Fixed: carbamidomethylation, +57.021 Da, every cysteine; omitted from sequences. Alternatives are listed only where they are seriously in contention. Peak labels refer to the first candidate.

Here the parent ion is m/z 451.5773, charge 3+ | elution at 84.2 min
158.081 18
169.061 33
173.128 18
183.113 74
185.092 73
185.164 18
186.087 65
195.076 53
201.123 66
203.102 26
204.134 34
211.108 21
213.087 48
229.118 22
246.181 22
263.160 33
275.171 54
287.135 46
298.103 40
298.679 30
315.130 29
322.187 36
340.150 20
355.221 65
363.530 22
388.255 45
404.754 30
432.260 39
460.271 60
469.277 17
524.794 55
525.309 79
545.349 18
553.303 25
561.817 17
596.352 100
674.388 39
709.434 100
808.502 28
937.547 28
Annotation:
- 204.134: y(2) +GK
- 275.171: y(3) +A
- 388.255: y(4) +I
- 525.309: y(5) +H
- 263.160: y(5)^2+
- 596.352: y(6) +A
- 298.679: y(6)^2+
- 709.434: y(7) +L
- 355.221: y(7)^2+
- 808.502: y(8) +V
- 404.754: y(8)^2+
- 937.547: y(9) +E
- 469.277: y(9)^2+
- 561.817: y(11)^2+ +GQ
- 460.271: y(9)-H2O^2+
- 524.794: y(10)-NH3^2+
- 553.303: y(11)-NH3^2+
- 213.087: b(2)-H2O
- 203.102: a(2)
- 186.087: GQ internal
- 201.123: EV-CO internal
- 211.108: EV-H2O internal
- 229.118: EV internal
- 287.135: TGQ internal
- 315.130: GQE internal
- 322.187: LAH internal
Proposed peptide: ETGQEVLAHIAGK
Confidence: 0.99
Alternatives: none in contention
Modifications: none | Calculated monoisotopic mass: 1351.7096 Da | Error: +0.4 ppm | Share of listed intensity explained: 70% | Bond coverage: 9 of 12 | Source protein: Translation initiation factor IF-1 (infA, O66488) | Protein's organism: Aquifex aeolicus | Measured neutral mass: 1351.710 Da

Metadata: Derived from Aquifex aeolicus. Experimental condition: strain: VF5; material: cells; medium: SME mineral medium with thiosulfate under H2/CO2; time: late exponential phase; extract: total protein extract (5% SDS), S-Trap digestion. The proteins were cleaved with trypsin. MS2 spectra: HCD, acquired on Q Exactive.